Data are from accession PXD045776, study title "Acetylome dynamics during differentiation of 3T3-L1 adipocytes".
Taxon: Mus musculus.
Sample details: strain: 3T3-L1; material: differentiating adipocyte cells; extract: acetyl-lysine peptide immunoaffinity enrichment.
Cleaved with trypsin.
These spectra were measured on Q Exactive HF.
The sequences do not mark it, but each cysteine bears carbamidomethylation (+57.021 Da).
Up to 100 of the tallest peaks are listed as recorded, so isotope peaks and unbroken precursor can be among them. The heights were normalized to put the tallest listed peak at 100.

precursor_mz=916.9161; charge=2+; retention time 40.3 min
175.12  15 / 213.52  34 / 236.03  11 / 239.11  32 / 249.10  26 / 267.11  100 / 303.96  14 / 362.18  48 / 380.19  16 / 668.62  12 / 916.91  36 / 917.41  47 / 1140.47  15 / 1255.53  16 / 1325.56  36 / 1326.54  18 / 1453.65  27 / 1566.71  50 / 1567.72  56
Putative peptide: HELQANCYEEVK[Acetyl]DR
Estimated confidence: very likely, 90%
Could also be: -
Chemical formula: C76H117N23O28S | Calculated mass: 1831.8159 Da | Cleavages seen: 5 of 13 | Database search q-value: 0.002 | Observed mass: 1831.818 Da
What each peak is: y1 175.12, a2 239.11, b2-H2O 249.10, b2 267.11, b3-H2O 362.18, b3 380.19, precursor++ 916.91, precursor++ iso1 917.41, y8 1140.47, y10 1325.56, y11 1453.65, y12 1566.71, y12 iso1 1567.72